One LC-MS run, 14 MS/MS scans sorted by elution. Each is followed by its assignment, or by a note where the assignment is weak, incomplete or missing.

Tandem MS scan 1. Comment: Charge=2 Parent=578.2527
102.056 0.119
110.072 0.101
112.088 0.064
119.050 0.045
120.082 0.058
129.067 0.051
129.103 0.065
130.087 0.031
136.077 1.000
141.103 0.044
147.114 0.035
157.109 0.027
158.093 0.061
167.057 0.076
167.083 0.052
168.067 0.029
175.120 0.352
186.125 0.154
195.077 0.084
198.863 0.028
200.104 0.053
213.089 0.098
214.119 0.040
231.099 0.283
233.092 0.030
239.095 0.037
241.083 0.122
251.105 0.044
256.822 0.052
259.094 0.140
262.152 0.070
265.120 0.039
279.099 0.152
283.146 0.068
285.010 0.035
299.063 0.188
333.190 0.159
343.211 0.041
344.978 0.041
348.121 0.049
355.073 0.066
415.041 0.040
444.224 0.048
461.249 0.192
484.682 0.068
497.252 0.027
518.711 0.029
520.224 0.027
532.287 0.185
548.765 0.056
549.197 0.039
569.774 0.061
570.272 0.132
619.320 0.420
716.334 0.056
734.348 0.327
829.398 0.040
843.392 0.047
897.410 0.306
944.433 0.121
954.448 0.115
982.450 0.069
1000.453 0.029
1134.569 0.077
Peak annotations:
175.120,y1
262.152,y2
333.190,y3
461.249,y4
532.287,y5
619.320,y6
734.348,y7
897.410,y8
259.094,b2
157.109,y1-H2O
158.093,y1-NH3
444.224,y4-NH3
716.334,y7-H2O
241.083,b2-H2O
102.056,a1
231.099,a2
200.104,internal-AQ
251.105,internal-YD-CO
279.099,internal-YD
112.088,imm R-NH3
136.077,imm Y
Peptide call: EEYDSAQASR
Assignment confidence: confident, 99%
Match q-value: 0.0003
Organism: Candida albicans
Observed mass: 1154.491 Da
Residues whose order the peaks leave open: none

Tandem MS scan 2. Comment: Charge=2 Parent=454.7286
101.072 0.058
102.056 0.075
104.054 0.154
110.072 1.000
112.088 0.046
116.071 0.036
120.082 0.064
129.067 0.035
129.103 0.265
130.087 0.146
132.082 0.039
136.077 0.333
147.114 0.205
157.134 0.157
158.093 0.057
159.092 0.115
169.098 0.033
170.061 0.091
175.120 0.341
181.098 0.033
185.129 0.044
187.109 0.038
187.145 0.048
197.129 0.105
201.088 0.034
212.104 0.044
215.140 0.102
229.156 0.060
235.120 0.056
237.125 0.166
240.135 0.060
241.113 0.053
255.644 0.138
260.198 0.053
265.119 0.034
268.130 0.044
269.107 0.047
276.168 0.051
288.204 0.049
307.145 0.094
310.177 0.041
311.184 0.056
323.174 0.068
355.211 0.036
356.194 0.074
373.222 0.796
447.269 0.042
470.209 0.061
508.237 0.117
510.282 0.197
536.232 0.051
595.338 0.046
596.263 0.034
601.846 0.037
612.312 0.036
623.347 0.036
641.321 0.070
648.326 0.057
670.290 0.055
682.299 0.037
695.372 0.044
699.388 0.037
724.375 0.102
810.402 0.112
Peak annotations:
175.120,y1
276.168,y2
373.222,y3
510.282,y4
255.644,y4 2+
641.321,y5
268.130,b3
536.232,b5
158.093,y1-NH3
355.211,y3-H2O
356.194,y3-NH3
240.135,a3
508.237,a5
235.120,internal-HP
241.113,internal-MH-CO
269.107,internal-MH
101.072,imm Q
104.054,imm M
110.072,imm H
112.088,imm R-NH3
Peptide call: [Gln->pyro-Glu]-QGVMHPTR
Assignment confidence: confident, 98%
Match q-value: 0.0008
Organism: Candida albicans
Observed mass: 907.443 Da
Residues whose order the peaks leave open: Q1-V3

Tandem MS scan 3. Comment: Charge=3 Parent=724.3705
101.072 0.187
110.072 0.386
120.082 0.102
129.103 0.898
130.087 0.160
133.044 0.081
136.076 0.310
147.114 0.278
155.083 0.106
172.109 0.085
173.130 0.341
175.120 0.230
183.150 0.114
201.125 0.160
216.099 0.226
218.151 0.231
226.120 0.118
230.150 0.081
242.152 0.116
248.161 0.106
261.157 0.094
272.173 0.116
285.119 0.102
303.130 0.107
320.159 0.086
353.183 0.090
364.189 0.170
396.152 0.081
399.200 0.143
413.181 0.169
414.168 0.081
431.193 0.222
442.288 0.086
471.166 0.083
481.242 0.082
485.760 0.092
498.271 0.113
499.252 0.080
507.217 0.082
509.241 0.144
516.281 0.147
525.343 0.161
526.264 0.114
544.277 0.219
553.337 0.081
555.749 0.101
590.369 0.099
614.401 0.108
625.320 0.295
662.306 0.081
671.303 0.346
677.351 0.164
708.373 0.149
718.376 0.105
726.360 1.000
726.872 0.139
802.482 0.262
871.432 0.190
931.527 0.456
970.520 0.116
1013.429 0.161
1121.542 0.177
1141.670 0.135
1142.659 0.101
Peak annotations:
175.120,y1
272.173,y2
614.401,y5
802.482,y7
931.527,y8
1141.670,y10
1013.429,b9-NH3
507.217,b9-NH3 2+
101.072,a1
172.109,a2
718.376,p-H2O 3+
Peptide call: QAEESKNENPIESTTIKPR
Assignment confidence: fairly confident, 90%
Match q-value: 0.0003
Organism: Candida albicans
Observed mass: 2170.090 Da
Residues whose order the peaks leave open: Q1-N9, P10-I11, S13-T14, T15-K17

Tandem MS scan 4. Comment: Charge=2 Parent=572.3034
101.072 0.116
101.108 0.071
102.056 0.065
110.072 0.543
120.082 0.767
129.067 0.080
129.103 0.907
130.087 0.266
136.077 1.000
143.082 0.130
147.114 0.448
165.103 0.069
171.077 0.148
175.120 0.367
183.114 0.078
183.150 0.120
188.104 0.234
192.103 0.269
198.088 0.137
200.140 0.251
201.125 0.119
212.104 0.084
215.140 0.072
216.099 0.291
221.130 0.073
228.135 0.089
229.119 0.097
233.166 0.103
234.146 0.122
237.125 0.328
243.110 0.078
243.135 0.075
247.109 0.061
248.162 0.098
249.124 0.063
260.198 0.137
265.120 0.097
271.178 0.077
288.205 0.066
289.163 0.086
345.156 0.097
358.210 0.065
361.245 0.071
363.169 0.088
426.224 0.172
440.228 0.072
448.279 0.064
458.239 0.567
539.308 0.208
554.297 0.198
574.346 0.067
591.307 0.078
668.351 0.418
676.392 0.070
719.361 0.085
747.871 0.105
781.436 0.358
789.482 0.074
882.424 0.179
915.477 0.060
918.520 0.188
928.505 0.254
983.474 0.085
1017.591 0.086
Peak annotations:
175.120,y1
289.163,y2
426.224,y3
539.308,y4
668.351,y5
781.436,y6
928.505,y7
216.099,b2
363.169,b3
198.088,b2-H2O
345.156,b3-H2O
458.239,b4-H2O
188.104,a2
102.056,imm E
110.072,imm H
120.082,imm F
Peptide call: NTFIEIHNR
Assignment confidence: confident, 99%
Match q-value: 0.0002
Organism: Candida albicans
Observed mass: 1142.592 Da
Residues whose order the peaks leave open: N1-T2

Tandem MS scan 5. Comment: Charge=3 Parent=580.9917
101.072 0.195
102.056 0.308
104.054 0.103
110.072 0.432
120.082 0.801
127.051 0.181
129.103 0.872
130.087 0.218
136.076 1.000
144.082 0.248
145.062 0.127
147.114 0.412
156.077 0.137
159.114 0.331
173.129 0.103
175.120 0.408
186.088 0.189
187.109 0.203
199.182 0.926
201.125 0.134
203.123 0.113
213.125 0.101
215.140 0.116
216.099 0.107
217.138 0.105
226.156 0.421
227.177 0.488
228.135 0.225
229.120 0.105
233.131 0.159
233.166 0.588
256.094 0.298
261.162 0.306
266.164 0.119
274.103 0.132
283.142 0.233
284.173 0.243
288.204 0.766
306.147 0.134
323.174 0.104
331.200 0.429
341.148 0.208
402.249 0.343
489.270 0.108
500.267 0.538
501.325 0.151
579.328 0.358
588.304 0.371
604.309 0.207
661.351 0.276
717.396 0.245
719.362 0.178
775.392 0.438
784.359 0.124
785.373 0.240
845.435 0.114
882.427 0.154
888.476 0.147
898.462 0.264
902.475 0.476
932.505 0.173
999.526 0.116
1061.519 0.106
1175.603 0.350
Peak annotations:
147.114,y1
331.200,y3
489.270,y5
719.362,y7
882.427,y8
1175.603,y11
588.304,y11 2+
227.177,b2
129.103,y1-H2O
130.087,y1-NH3
1061.519,y10-NH3
199.182,a2
102.056,imm E
136.076,imm Y
Peptide call: ILNPKPPVYTEGTPSK
Assignment confidence: fairly confident, 90%
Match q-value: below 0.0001
Organism: Candida albicans
Observed mass: 1739.953 Da
Residues whose order the peaks leave open: N3-K5, P6-V8, T10-E11, G12-T13, P14-S15

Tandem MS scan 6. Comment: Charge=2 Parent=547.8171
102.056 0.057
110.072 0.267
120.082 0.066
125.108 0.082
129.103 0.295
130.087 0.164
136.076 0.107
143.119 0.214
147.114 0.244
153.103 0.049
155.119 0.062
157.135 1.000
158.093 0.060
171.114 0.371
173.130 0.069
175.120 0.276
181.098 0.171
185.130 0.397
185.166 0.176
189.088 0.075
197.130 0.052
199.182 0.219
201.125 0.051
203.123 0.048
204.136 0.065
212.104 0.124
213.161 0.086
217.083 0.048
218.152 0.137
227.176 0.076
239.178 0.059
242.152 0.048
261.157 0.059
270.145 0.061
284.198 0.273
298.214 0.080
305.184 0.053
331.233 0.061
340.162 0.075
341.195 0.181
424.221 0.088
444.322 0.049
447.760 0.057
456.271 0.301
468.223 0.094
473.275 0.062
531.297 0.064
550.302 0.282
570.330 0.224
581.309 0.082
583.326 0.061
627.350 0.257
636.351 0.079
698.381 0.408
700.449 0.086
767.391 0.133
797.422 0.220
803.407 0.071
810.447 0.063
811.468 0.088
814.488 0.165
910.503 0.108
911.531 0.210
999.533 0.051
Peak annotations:
147.114,y1
204.136,y2
341.195,y3
583.326,y5
797.422,y7
910.503,y8
185.130,b2
298.214,b3
129.103,y1-H2O
130.087,y1-NH3
157.135,a2
102.056,imm E
110.072,imm H
Peptide call: AIIVDELHGK
Assignment confidence: confident, 99%
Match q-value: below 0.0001
Organism: Candida albicans
Observed mass: 1093.620 Da
Residues whose order the peaks leave open: A1-I2, V4-D5, E6-L7
Further peaks fit a co-eluting peptide: AVLIAGPPATGK [z=2] - b2 171.114, b3 284.198, y3 305.184, y5 473.275, y6 570.330, y7 627.350, y9 811.468

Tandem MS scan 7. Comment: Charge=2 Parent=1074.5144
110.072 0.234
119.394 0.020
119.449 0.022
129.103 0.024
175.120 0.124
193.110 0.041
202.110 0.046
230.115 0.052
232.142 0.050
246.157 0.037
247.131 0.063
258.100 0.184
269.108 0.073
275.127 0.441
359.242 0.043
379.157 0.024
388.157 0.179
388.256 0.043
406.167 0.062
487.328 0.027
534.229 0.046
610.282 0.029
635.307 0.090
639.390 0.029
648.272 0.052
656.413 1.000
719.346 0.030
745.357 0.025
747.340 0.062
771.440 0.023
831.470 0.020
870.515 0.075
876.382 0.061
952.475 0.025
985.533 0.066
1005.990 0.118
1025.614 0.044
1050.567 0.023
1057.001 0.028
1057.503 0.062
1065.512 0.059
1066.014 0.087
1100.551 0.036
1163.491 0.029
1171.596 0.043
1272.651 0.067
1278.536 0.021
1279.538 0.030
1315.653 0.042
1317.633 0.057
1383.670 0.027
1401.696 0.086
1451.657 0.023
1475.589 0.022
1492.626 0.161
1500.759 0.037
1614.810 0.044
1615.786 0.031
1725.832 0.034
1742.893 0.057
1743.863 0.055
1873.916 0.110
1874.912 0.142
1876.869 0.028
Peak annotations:
175.120,y1
246.157,y2
359.242,y3
656.413,y6
771.440,y7
870.515,y8
985.533,y9
1100.551,y10
1171.596,y11
1272.651,y12
1401.696,y13
1500.759,y14
1614.810,y15
1873.916,y17
1005.990,y18 2+
275.127,b2
406.167,b3
534.229,b4
648.272,b5
747.340,b6
876.382,b7
1163.491,b10
1278.536,b11
1492.626,b13
639.390,y6-NH3
1383.670,y13-H2O
1725.832,y16-NH3
388.157,b3-H2O
1475.589,b13-NH3
247.131,a2
719.346,a6
1065.512,p-H2O 2+
1066.014,p-NH3 2+
269.108,internal-HM
110.072,imm H
1279.538,b11 isotope
1874.912,y17 isotope
Peptide call: HHMQNVETADDVDPSIIAR
Assignment confidence: confident, 99%
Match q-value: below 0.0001
Organism: Candida albicans
Observed mass: 2147.014 Da
Residues whose order the peaks leave open: P14-I16

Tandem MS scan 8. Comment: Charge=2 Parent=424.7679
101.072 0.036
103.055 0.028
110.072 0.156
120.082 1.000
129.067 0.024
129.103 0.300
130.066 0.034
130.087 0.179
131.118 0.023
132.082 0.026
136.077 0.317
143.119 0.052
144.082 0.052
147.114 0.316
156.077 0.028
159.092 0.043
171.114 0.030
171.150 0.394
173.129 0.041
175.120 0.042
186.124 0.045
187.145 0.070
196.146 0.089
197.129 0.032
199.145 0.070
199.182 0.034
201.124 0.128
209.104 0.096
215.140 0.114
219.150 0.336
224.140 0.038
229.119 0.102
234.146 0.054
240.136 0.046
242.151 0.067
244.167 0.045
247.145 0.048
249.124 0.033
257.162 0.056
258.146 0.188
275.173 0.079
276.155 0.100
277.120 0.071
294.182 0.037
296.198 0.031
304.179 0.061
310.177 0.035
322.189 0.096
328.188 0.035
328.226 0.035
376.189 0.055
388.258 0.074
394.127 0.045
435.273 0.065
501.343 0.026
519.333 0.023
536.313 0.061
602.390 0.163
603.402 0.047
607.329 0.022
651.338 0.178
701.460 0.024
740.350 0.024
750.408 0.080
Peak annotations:
147.114,y1
275.173,y2
388.258,y3
501.343,y4
602.390,y5
701.460,y6
247.145,b2
129.103,y1-H2O
130.087,y1-NH3
257.162,y2-H2O
258.146,y2-NH3
219.150,a2
328.226,internal-TLL
101.072,imm Q
120.082,imm F
Peptide call: FVTLLQK
Assignment confidence: confident, 99%
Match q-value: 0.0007
Organism: Candida albicans
Observed mass: 847.521 Da
Residues whose order the peaks leave open: none

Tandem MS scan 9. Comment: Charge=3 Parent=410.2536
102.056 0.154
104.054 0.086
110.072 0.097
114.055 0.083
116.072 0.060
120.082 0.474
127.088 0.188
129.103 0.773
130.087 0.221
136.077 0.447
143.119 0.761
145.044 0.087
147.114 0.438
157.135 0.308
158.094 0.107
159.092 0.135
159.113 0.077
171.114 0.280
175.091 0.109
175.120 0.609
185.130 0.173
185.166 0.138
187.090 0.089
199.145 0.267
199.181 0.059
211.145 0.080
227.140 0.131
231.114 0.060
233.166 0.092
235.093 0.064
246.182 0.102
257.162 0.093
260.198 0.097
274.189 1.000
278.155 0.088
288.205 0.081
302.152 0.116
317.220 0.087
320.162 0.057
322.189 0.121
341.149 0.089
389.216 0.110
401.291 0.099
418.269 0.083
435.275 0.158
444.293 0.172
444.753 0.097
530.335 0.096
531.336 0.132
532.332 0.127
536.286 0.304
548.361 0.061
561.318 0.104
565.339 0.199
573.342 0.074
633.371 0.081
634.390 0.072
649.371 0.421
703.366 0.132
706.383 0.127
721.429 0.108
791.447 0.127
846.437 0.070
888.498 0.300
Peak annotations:
175.120,y1
322.189,y2
435.275,y3
548.361,y4
791.447,y7
888.498,y8
444.753,y8 2+
565.339,y10 2+
158.094,y1-NH3
531.336,y4-NH3
211.145,b4-NH3 2+
185.166,a2
341.149,internal-PGGE
102.056,imm E
120.082,imm F
Peptide call: VLKPGGEILFR
Assignment confidence: confident, 99%
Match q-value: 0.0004
Organism: Candida albicans
Observed mass: 1227.739 Da
Residues whose order the peaks leave open: L2-K3, G5-E7

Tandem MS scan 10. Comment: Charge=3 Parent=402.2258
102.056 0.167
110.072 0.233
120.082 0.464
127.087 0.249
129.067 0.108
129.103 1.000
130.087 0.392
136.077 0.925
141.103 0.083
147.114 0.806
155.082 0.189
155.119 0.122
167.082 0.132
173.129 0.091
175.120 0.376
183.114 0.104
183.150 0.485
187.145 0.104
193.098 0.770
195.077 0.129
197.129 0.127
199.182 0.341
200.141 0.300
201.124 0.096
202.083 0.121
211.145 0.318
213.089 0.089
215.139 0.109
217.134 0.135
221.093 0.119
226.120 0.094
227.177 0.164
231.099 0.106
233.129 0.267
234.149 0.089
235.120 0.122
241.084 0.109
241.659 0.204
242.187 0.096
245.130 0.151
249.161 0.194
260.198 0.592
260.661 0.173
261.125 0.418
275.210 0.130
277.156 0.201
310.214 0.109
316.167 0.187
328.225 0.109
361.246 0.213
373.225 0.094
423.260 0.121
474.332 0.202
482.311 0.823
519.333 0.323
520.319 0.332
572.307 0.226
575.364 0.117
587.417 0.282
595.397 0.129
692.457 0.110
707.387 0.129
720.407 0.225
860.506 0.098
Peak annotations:
147.114,y1
275.210,y2
519.333,y4
720.407,y6
129.103,y1-H2O
130.087,y1-NH3
241.084,b2-H2O
102.056,a1
231.099,a2
120.082,imm F
Peptide call: EELLSNPFKK
Assignment confidence: fairly confident, 90%
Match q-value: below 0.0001
Organism: Candida albicans
Observed mass: 1203.656 Da
Residues whose order the peaks leave open: E1-L4, S5-N6, P7-F8

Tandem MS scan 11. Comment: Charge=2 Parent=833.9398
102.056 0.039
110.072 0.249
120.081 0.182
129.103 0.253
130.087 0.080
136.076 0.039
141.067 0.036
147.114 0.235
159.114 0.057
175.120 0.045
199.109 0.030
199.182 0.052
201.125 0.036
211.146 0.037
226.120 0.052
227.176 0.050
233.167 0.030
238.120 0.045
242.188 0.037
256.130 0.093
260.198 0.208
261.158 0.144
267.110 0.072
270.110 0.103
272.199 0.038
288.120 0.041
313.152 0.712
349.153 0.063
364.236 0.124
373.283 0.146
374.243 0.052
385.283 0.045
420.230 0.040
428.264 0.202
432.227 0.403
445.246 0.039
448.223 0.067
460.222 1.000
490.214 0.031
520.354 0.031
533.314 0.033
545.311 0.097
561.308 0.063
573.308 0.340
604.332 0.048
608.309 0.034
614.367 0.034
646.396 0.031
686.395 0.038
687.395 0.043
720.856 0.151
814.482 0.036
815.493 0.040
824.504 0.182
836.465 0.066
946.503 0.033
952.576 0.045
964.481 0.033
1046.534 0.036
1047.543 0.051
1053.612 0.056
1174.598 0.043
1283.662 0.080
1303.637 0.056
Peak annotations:
147.114,y1
261.158,y2
374.243,y3
604.332,y5
946.503,y8
1174.598,y10
1303.637,y11
720.856,y12 2+
227.176,b2
364.236,b3
608.309,b5
964.481,b8
129.103,y1-H2O
130.087,y1-NH3
1046.534,b9-NH3
199.182,a2
102.056,imm E
110.072,imm H
Peptide call: LLHEDLNEVTELNK
Assignment confidence: confident, 99%
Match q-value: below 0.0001
Organism: Candida albicans
Observed mass: 1665.865 Da
Residues whose order the peaks leave open: N7-E8, T10-E11

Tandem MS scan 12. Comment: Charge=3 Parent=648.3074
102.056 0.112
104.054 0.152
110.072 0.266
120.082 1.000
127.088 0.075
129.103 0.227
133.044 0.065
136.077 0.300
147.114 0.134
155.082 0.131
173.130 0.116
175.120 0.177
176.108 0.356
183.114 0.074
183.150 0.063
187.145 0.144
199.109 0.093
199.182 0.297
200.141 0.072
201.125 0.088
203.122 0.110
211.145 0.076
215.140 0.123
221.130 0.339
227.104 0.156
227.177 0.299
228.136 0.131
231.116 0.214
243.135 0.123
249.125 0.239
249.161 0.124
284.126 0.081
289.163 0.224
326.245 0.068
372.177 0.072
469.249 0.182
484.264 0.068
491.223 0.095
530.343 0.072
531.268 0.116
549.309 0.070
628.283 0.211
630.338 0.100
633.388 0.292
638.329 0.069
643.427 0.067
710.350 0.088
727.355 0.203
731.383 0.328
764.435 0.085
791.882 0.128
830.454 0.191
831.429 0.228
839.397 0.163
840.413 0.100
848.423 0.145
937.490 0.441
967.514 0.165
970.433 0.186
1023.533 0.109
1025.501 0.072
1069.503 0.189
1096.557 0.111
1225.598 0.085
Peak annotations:
175.120,y1
289.163,y2
491.223,y4
628.283,y5
727.355,y6
937.490,y8
469.249,y8 2+
284.126,internal-GPE
102.056,imm E
104.054,imm M
110.072,imm H
120.082,imm F
Peptide call: MGPEFEDSIPLVHSDNR
Assignment confidence: fairly confident, 90%
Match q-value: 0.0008
Organism: Candida albicans
Observed mass: 1941.900 Da
Residues whose order the peaks leave open: M1-I9, P10-L11, S14-D15

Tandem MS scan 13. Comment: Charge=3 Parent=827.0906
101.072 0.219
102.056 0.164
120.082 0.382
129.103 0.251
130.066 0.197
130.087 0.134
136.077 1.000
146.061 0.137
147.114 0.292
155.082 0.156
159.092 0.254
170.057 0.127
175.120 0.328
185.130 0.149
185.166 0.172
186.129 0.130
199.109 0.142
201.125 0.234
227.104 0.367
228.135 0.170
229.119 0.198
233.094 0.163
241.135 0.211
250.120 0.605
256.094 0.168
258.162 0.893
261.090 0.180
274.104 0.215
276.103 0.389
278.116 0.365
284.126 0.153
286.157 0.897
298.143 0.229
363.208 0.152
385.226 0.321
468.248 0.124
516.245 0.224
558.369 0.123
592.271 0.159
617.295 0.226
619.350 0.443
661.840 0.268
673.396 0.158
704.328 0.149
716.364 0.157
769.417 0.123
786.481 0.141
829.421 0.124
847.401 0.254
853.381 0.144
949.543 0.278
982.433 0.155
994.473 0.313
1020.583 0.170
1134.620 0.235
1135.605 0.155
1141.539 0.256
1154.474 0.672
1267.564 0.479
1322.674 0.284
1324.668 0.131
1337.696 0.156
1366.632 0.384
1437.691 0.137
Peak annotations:
147.114,y1
619.350,y5
1322.674,y11
661.840,y11 2+
1437.691,y12
278.116,b2
129.103,y1-H2O
130.087,y1-NH3
716.364,y6-H2O
261.090,b2-NH3
250.120,a2
284.126,internal-GPE
298.143,internal-PEA
704.328,internal-PAYEKD
102.056,imm E
120.082,imm F
136.077,imm Y
Peptide call: NYGPEALIAIDPAYEKDPEFVK
Assignment confidence: tentative, 60%
Observed mass: 2478.250 Da

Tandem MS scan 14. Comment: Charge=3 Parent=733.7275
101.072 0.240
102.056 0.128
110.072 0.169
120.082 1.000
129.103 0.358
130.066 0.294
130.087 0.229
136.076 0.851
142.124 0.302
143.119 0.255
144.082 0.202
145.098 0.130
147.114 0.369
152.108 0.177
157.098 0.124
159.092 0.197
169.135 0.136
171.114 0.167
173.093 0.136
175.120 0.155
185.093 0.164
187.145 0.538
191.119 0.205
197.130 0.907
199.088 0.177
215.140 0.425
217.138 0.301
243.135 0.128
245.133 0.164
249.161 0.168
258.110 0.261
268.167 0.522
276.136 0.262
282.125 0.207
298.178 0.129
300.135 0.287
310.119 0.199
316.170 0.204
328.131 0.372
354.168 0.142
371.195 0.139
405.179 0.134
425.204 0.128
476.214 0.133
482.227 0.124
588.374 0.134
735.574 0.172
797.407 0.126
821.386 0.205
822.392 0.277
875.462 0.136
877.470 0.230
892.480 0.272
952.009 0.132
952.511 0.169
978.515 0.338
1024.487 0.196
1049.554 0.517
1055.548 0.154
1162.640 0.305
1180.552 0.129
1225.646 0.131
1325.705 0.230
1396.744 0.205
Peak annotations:
147.114,y1
588.374,y5
877.470,y8
978.515,y9
1049.554,y10
1162.640,y11
1325.705,y12
1396.744,y13
215.140,b2
129.103,y1-H2O
130.087,y1-NH3
875.462,y16-NH3 2+
197.130,b2-H2O
268.167,b3-H2O
187.145,a2
145.098,internal-TA-CO
173.093,internal-TA
243.135,internal-EL
258.110,internal-QE
276.136,internal-FQ
371.195,internal-QEL
405.179,internal-FQE
476.214,internal-AFQE
101.072,imm Q
102.056,imm E
120.082,imm F
136.076,imm Y
Peptide call: LTAFQELAYLATSSDKEALK
Assignment confidence: fairly confident, 90%
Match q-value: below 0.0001
Organism: Candida albicans
Observed mass: 2198.161 Da
Residues whose order the peaks leave open: L1-T2, A3-L7, S13-D15, K16-L19

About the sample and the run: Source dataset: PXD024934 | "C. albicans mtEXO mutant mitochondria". This one is from Candida albicans. Recorded for this sample: material: isolated mitochondria; extract: FASP trypsin digest. Proteolysis was carried out with trypsin. Note that the data were acquired on LTQ Orbitrap Elite with HCD fragmentation.